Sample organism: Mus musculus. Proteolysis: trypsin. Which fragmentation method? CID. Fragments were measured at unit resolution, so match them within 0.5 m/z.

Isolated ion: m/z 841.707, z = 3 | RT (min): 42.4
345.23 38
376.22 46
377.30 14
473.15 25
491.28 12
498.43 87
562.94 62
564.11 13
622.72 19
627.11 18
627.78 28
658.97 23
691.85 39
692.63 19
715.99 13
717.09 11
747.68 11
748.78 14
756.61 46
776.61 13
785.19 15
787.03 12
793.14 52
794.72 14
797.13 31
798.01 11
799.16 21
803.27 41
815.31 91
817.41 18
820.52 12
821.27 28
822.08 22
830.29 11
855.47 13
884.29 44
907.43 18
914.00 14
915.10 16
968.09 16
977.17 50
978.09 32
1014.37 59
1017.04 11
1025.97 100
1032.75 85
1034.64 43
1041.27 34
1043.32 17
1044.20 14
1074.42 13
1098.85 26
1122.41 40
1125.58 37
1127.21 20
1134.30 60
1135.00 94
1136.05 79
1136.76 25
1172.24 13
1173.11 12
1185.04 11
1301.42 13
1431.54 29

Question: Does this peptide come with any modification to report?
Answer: Yes. On the peptide: a TMT 6/10/11-plex tag on the N-terminus, phosphorylation on S5 and a TMT 6/10/11-plex tag on K17.

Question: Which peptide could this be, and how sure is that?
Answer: (+229.16)-DQWGS(+79.97)EEEEEAGGYRDK(+229.16) - confident

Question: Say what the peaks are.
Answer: 345.23 -> b1; 376.22 -> y1; 377.30 -> y1 iso1; 473.15 -> b2 or y2-18; 491.28 -> y2; 498.43 -> y7^2; 562.94 -> y8^2; 627.78 -> y9^2; 691.85 -> y10^2; 715.99 -> b10-98^2; 756.61 -> y11^2; 821.27 -> y12^2; 855.47 -> y13-98^2 or a5; 907.43 -> y6-17; 968.09 -> b15-98^2; 977.17 -> y15-98^2; 1017.04 -> b15^2 or y15-18^2; 1025.97 -> y15^2; 1041.27 -> y16-98^2; 1043.32 -> b7-98; 1074.42 -> b16^2

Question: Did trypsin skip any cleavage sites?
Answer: 1, namely after R15.

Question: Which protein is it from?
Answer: Cdc42 effector protein 4 (Cdc42ep4, Q9JM96), residues 219 to 235.

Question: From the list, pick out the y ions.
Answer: y1, y2, y7, y8, y9, y10, y11, y12 and y15.

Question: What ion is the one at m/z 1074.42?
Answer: The peak at m/z 1074.42 is b16^2: the first 16 residues (DQWGSEEEEEAGGYRD), charge 2+.